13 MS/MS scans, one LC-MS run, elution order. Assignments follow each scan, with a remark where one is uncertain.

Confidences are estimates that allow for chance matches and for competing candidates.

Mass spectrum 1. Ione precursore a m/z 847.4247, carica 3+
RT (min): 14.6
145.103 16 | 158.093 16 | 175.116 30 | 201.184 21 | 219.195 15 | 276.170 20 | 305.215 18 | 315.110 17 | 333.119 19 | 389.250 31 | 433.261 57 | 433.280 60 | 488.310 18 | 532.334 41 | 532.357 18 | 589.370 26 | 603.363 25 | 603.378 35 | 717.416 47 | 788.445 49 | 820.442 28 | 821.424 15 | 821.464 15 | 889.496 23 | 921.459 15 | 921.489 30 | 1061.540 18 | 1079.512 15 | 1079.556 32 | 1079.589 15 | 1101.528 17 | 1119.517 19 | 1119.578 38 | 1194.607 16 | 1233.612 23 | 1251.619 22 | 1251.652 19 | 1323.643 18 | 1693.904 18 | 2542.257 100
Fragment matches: y1 175.116 | y2 276.170 | y3 389.250 | y4 488.310 | y5 589.370 | y7 820.442 | y8 921.489 | y10 1079.556 | y12 1251.619 | b2 532.334 | b3 603.378 | b4 717.416 | b5 788.445 | b6 889.496 | b8 1119.578 | y1-NH3 158.093 | y10-H2O 1061.540 | y12-H2O 1233.612 | b8-H2O 1101.528 | cleaved tag 305.215
Putative peptide: [+304.2054]-QVANATN[+0.9840]DVAGDGTTC[+57.0215]ATVLTR
Est. probability: 0.90
Mods: an iTRAQ 8-plex tag on the N-terminus, deamidation on N7 and carbamidomethylation on C16 | Bonds covered: 15 of 21 | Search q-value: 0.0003

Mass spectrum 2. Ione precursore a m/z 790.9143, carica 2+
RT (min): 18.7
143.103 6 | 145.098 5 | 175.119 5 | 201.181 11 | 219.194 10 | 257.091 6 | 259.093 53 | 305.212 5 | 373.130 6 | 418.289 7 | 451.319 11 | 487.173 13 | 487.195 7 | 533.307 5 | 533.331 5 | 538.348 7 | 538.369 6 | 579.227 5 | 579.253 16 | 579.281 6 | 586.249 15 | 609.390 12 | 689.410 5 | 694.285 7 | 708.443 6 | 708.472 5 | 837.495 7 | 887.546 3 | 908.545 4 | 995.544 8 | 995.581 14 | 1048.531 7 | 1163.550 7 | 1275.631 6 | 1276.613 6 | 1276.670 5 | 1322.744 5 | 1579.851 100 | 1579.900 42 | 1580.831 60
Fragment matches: y1 175.119 | y5 579.253 | y6 694.285 | y11 1163.550 | b1 418.289 | b2 533.331 | b4 689.410 | b6 887.546 | parent 1580.831 | cleaved tag 305.212
Putative peptide: [+304.2054]-IDGVVVN[+0.9840]GSMER
Est. probability: 0.75

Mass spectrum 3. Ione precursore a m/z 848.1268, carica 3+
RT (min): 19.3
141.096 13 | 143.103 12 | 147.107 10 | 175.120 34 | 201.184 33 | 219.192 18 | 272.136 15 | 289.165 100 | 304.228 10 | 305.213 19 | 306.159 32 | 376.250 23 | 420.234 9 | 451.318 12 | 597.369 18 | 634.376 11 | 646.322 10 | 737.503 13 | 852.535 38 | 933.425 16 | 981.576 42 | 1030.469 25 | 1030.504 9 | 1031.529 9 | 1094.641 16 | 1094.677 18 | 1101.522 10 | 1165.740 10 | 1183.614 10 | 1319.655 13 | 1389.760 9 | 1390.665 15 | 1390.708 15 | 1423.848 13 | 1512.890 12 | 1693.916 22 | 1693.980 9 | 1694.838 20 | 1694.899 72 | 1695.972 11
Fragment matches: y1 175.120 | y2 289.165 | y5 646.322 | y8 933.425 | y9 1030.469 | y10 1101.522 | b1 737.503 | b2 852.535 | b3 981.576 | b4 1094.677 | b5^2+ 597.369 | b8 1512.890 | y2-NH3 272.136 | b7-H2O 1423.848 | b10-NH3 1693.980 | cleaved tag 305.213
Putative peptide: [+304.2054]-K[+304.2054]N[+0.9840]EIVFTAPTGEEIN[+0.9840]NR
Est. probability: 0.98
Mods: an iTRAQ 8-plex tag on the N-terminus, an iTRAQ 8-plex tag on K1, deamidation on N2 and deamidation on N15 | Bonds covered: 11 of 16 | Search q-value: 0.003

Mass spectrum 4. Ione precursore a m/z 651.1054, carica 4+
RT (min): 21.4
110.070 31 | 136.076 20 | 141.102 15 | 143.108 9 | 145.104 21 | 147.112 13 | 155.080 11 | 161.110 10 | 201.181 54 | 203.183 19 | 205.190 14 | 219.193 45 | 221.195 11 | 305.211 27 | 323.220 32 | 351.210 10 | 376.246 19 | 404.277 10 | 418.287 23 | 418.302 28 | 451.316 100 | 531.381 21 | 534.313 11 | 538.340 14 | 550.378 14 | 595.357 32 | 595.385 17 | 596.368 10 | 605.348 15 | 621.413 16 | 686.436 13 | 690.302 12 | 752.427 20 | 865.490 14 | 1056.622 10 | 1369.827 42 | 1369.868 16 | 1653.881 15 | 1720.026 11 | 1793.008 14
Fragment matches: y1 451.316 | y2 550.378 | y12 1653.881 | b1 418.302 | b2 531.381 | immonium Y 136.076 | cleaved tag 305.211
Putative peptide: [+304.2054]-ILTEGEGYERPN[+0.9840]EGSIVK[+304.2054] as its M+1 isotope
Est. probability: 0.40
Runners-up: [+304.2054]-ILTEGEGYERPNEGSIVK[+304.2054] as its M+2 isotope 0.10
Either deamidation, or the instrument picked a heavier isotope.

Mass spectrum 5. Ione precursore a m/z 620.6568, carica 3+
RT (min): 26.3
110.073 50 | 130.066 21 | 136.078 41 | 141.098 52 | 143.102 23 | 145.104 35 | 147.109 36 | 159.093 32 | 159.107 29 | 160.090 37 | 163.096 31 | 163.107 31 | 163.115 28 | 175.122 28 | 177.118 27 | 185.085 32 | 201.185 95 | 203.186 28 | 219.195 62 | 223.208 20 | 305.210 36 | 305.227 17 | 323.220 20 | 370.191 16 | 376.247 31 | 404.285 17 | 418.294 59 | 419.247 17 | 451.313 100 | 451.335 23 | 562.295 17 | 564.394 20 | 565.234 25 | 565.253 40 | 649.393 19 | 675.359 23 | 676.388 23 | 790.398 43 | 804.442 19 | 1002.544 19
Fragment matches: y1 175.122 | y5 675.359 | y6 790.398 | y8 1002.544 | b5 565.253 | immonium H 110.073 | immonium W 159.093
Putative peptide: NANHQPPVLVDLSWNR
Est. probability: 0.80

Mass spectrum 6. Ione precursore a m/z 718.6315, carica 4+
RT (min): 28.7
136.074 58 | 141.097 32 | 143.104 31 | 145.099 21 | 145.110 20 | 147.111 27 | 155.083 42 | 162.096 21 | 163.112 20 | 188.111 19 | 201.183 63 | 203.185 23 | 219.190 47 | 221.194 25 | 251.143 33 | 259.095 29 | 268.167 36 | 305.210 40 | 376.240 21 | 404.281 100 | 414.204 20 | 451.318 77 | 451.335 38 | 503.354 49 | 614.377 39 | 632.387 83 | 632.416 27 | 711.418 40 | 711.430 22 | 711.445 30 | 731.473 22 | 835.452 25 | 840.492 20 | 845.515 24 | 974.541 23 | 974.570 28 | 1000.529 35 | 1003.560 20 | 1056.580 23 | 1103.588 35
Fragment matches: y1 451.318 | y2 614.377 | y3 711.430 | y6 1000.529 | b1 404.281 | b2 503.354 | b3 632.387 | b4 731.473 | b5 845.515 | b6 974.541 | b7 1103.588 | PGL internal 268.167 | immonium Y 136.074 | cleaved tag 305.210
Putative peptide: [+304.2054]-VVEVNEELN[+0.9840]SSPGLVN[+0.9840]SSPYK[+304.2054]
Est. probability: 0.70
Runners-up: [+304.2054]-VVEVNEELNSSPGLVN[+0.9840]SSPYK[+304.2054] as its M+1 isotope 0.20
Either deamidation, or the instrument picked a heavier isotope.

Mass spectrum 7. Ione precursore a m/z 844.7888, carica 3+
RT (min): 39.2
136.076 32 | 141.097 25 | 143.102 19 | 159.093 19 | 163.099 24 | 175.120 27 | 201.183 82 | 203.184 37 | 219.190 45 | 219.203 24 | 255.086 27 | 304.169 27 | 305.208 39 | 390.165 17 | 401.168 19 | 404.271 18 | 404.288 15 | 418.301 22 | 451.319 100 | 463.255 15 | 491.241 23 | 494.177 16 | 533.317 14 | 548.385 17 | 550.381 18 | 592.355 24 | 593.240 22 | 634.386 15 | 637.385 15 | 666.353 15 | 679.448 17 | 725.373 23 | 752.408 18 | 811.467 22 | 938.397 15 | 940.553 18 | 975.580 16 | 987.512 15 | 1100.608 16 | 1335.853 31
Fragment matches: y1 451.319 | y3 637.385 | y4 752.408 | b1 418.301 | immonium W 159.093
Putative peptide: [+304.2054]-LK[+304.2054]SC[+57.0215]WGQSSHDEGK[+304.2054] as its M+1 isotope
Est. probability: 0.35
Runners-up: [+304.2054]-LTDIEVELTEM[+15.9949]NAN[+0.9840]GEK[+304.2054] as its M+1 isotope 0.20

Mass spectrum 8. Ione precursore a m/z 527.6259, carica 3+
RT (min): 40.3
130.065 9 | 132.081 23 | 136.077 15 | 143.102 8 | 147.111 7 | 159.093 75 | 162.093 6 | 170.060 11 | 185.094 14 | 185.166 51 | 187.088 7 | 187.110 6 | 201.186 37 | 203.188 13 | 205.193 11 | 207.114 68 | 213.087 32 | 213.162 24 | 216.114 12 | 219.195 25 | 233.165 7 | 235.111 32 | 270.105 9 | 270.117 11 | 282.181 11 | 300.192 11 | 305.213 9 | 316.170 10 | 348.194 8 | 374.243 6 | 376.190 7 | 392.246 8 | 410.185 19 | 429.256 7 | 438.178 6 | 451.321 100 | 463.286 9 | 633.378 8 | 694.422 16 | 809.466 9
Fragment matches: y1 451.321 | y3 694.422 | b2 213.162 | b3 300.192 | b3-H2O 282.181 | b4-H2O 429.256 | a2 185.166 | SFL internal 348.194 | immonium W 159.093 | cleaved tag 305.213
Putative peptide: IVSFLDPDGWK[+304.2054]
Est. probability: 0.55

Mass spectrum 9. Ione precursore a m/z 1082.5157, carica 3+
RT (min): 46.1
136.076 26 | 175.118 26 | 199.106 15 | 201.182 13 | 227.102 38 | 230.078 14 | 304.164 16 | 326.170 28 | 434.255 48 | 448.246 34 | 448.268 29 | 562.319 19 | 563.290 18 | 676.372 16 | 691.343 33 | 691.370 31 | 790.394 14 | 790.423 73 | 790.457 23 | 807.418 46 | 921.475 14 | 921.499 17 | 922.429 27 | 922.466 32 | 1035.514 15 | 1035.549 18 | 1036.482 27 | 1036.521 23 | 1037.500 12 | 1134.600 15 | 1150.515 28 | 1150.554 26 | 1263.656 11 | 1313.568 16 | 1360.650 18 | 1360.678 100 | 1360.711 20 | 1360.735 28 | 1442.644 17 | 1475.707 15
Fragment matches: y1 175.118 | y4 448.246 | y6 676.372 | y7 807.418 | y8 922.429 | y9 1035.514 | y10 1134.600 | y12 1360.678 | y13 1475.707 | b1 434.255 | b2 562.319 | b3 691.343 | b4 790.423 | b5 921.475 | b6 1036.482 | b7 1150.554 | b9 1442.644 | PE-CO internal 199.106 | PE internal 227.102 | N[+0.9840]N internal 230.078 | PEV internal 326.170 | immonium Y 136.076
Putative peptide: [+304.2054]-EQEVMN[+0.9840]NYEVQTDPEVLDMLDTATR
Est. probability: 0.85
Runners-up: [+304.2054]-EQEVMNN[+0.9840]YEVQTDPEVLDMLDTATR 0.10
Too few site-determining ions to place the modification firmly.
Mods: an iTRAQ 8-plex tag on the N-terminus and deamidation on N6 | Bonds covered: 17 of 24 | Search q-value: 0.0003

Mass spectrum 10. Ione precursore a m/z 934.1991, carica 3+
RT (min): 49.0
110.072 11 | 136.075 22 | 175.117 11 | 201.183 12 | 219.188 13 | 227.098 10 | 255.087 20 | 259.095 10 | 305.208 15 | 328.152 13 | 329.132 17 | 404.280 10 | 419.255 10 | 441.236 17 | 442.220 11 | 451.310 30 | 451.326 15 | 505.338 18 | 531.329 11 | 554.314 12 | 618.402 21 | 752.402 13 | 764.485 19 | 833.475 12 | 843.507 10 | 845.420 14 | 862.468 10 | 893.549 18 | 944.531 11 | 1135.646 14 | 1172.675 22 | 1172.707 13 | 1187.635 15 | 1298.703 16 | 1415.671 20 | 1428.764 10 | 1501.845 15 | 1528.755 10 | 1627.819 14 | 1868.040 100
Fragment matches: y1 175.117 | y10 1501.845 | b2 505.338 | b3 618.402 | b5 893.549 | b7 1135.646 | b8 1298.703 | immonium Y 136.075 | cleaved tag 305.208
Putative peptide: [+304.2054]-SLLFQIEYPEIEDLTK[+304.2054]PR as its M+1 isotope
Est. probability: 0.60

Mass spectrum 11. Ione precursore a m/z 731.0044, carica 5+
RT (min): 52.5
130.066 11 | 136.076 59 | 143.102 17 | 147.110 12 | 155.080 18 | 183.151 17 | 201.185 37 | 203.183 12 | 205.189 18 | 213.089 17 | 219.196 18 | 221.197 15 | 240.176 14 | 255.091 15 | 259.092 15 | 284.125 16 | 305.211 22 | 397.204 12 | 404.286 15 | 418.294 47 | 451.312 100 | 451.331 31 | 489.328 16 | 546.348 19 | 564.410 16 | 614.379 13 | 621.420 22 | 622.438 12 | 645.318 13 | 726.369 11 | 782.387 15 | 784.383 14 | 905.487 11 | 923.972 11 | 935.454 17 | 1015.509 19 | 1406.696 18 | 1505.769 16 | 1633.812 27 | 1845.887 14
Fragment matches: y1 451.312 | y2 564.410 | y3 621.420 | b1 418.294 | b2 489.328 | b3 546.348 | b6 905.487 | b11 1406.696 | b12 1505.769 | b13 1633.812 | b15 1845.887 | b17^2+ 1015.509 | GP internal 155.080 | PDLA internal 397.204 | PGLVYD internal 645.318 | immonium Y 136.076 | cleaved tag 305.211
Putative peptide: [+304.2054]-LAGPFDYGSGHVQPDLAIEPGLVYDIGLK[+304.2054] as its M+1 isotope
Est. probability: 0.90
Mods: an iTRAQ 8-plex tag on the N-terminus and an iTRAQ 8-plex tag on K29 | Bonds covered: 12 of 28 | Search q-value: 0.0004

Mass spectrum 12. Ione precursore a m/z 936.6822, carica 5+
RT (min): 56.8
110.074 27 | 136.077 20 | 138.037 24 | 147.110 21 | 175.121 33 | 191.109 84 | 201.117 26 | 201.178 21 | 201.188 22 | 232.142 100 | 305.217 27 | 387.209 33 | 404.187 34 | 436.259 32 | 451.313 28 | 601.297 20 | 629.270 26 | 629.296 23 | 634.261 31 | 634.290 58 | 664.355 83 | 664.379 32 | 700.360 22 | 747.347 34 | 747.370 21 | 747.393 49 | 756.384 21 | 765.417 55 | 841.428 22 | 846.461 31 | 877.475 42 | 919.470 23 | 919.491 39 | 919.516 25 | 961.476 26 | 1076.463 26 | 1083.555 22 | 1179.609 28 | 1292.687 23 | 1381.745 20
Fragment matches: y1 175.121 | y2 232.142 | y4 404.187 | y6 634.290 | y7 747.370 | y9 961.476 | b1 436.259 | b3 664.355 | b4 765.417 | b6 919.491 | b8 1179.609 | b9 1292.687 | b4-H2O 747.393 | immonium H 110.074 | immonium Y 136.077 | cleaved tag 305.217
Putative peptide: [+304.2054]-MLDTPGPYLLDVIVPHQEHVLPMIPANGSFEDVITEGDGR as its M+3 isotope
Est. probability: 0.50
Runners-up: [+304.2054]-MLDTPGPYLLDVIVPHQEHVLPMIPAN[+0.9840]GSFEDVITEGDGR as its M+2 isotope 0.35
Either deamidation, or the instrument picked a heavier isotope.

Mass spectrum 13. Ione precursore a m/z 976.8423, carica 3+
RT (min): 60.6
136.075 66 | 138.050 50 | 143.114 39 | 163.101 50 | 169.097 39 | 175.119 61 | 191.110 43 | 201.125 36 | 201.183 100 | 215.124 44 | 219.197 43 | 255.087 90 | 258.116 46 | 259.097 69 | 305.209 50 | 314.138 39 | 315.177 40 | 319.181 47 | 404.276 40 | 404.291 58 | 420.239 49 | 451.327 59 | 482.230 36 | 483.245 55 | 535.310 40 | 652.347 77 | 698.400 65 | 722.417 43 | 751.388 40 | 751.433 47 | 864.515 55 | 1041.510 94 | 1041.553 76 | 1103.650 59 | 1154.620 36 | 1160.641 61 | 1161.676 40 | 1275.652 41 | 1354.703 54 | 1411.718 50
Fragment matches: y1 175.119 | y4 482.230 | y6 652.347 | y12 1160.641 | y13 1275.652 | b1 404.276 | b6 1041.510 | b7 1154.620 | b9 1354.703 | b10 1411.718 | immonium Y 136.075
Putative peptide: [+304.2054]-VMYVEDIAEGLEN[+0.9840]GPAALVGLYSGR
Est. probability: 0.75

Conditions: Sampled organism(s): Arachis hypogaea. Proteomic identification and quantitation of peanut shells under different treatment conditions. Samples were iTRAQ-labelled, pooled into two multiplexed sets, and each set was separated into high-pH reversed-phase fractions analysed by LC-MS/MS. Sample conditions: run type: fraction series; material: shell; extract: high-pH reversed-phase peptide fraction; itraq channels: mixed treatment conditions. The proteins had been digested by trypsin. Instrument used: TripleTOF 5600.